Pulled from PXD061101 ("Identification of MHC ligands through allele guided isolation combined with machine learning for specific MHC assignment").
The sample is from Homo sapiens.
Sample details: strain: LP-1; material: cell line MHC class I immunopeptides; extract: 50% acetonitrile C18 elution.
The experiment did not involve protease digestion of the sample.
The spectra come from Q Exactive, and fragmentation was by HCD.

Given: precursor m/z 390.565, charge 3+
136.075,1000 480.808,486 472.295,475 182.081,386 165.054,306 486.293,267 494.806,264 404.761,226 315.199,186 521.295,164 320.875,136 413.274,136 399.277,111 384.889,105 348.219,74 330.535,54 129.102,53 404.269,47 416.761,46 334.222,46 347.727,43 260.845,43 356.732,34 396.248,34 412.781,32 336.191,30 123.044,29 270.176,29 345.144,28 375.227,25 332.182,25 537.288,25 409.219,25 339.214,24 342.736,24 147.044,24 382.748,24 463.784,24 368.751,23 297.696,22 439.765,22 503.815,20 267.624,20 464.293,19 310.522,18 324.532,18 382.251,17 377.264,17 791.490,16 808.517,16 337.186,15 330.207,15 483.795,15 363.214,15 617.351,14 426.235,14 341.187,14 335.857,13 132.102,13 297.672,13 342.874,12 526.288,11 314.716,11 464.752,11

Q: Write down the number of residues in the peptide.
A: It has 9 residues.

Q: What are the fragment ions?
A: 182.081 y_1 +Y, 345.144 y_2 +Y, 464.752 y_7^2, 521.295 y_8^2 +L, 356.732 b_6^2, 413.274 b_7^2 +L, 494.806 b_8^2 +Y, 297.696 b_5-NH3^2, 347.727 b_6-H2O^2, 348.219 b_6-NH3^2, 808.517 b_7-NH3, 404.269 b_7-H2O^2, 404.761 b_7-NH3^2, 486.293 b_8-NH3^2, 384.889 precursor-NH3^3, 136.075 Y immonium

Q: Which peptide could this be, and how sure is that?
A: KLRGRTLYY
Confidence: 0.98
Next best: none

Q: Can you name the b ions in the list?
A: b6, b7 and b8.

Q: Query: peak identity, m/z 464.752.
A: m/z 464.752 is labelled y_7^2, which refers to the last 7 residues (RGRTLYY), charge 2+.